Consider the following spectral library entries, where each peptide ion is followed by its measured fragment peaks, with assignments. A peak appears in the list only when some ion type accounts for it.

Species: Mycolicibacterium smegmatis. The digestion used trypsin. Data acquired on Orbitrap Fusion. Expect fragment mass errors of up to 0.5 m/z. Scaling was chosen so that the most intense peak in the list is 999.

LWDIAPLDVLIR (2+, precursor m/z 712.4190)
157.2 41 y(1)-H2O
159.1 159 imm. W
175.1 124 y(1)
272.2 288 a(2)
288.2 39 y(2)
300.2 329 b(2)
387.1 21 a(3)
397.1 42 b(3)-H2O
401.3 45 y(3)
413.3 65 y(7)(2+)
415.2 602 b(3)
416.2 71 b(3) iso1
500.4 338 y(4)
501.4 46 y(4) iso1
510.3 20 b(4)-H2O
528.2 35 b(4)
599.3 24 b(5)
615.4 31 y(5)
728.4 28 y(6)
808.5 31 y(7)-NH3
825.5 999 y(7)
826.5 252 y(7) iso1
896.6 577 y(8)
897.6 165 y(8) iso1
1009.6 234 y(9)
1010.7 87 y(9) iso1
1124.7 642 y(10)
1125.6 181 y(10) iso1
Posterior probability: 0.99

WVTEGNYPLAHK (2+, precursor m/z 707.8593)
129.1 169 y(1)-H2O
130.1 329 y(1)-NH3
136.1 196 imm. Y
147.1 86 y(1)
258.2 999 a(2)
284.1 182 y(2)
286.1 526 b(2)
355.2 185 y(3)
369.1 69 b(3)-H2O
547.3 156 y(5)-H2O
565.4 568 y(5)
566.2 207 y(5) iso1
899.5 275 y(8)
900.4 160 y(8) iso1
1129.6 398 y(10)
1130.6 212 y(10) iso1
Posterior probability: 0.99

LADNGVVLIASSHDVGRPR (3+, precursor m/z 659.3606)
157.1 485 a(2) or y(1)-H2O
175.1 210 y(1)
185.1 307 b(2)
243.1 92 y(4)(2+)
272.1 224 y(2)
300.2 94 b(3)
418.9 108 y(7)(2+)
505.6 104 y(9)(2+)
541.6 304 y(10)(2+)
584.4 410 y(5)
598.2 374 y(11)(2+) or y(17)(3+)
652.3 88 b(7)-NH3
654.5 547 y(12)(2+)
704.1 999 y(13)(2+)
746.3 100 b(15)(2+)
753.6 240 y(14)(2+)
782.1 324 y(15)(2+)
839.2 647 y(16)(2+)
896.7 986 y(17)(2+)
932.4 894 y(18)(2+)
1081.6 95 y(10)
Posterior probability: 0.99

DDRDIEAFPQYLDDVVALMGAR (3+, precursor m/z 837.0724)
136.1 482 imm. Y
175.1 495 y(1)
229.1 136 y(2)-NH3
303.1 133 y(3)
387.2 169 b(3)
502.2 161 b(4)
547.2 282 y(5)
598.2 143 b(5)-NH3
618.4 491 y(6)
619.4 150 y(6) iso1
717.4 569 y(7)
718.4 220 y(7) iso1
744.3 267 b(6)
815.4 396 b(7)
816.4 242 y(8)
874.4 234 y(16)-H2O(2+)
931.5 269 y(9)
962.4 999 b(8)
963.4 393 b(8) iso1
1046.5 414 y(10)
1159.5 273 y(11)
1160.5 206 y(11) iso1
1187.5 220 b(10)
1322.7 145 y(12)
Posterior probability: 0.99

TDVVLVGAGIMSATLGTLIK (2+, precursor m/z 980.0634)
147.1 416 y(1)
199.1 256 b(2)-H2O
217.1 254 b(2)
242.1 243 y(2)-H2O
243.2 256 y(2)-NH3
316.1 999 b(3)
373.2 297 y(3)
415.2 580 b(4)
474.1 338 y(4)
528.3 717 b(5)
531.3 614 y(5)
644.4 331 y(6)
656.4 262 a(7)
745.5 270 y(7)
816.5 383 y(8)
903.5 287 y(9)
1034.7 463 y(10)
1204.7 499 y(12)
1205.7 246 y(12) iso1
1314.7 281 y(14)-H2O
1332.7 377 y(14)
Posterior probability: 0.99

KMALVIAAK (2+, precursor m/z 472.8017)
129.1 999 y(1)-H2O
147.1 273 y(1)
201.1 49 y(2)-NH3
218.1 153 y(2)
232.2 60 a(2)
243.2 60 b(2)-NH3
289.2 229 y(3)
402.3 201 y(4)
501.3 115 y(5)
526.3 43 b(5)-NH3
543.3 93 b(5)
614.5 62 y(6)
656.4 42 b(6)
685.5 296 y(7)
686.5 81 y(7) iso1
727.4 41 b(7)
816.5 217 y(8)
817.5 105 y(8) iso1
Posterior probability: 0.99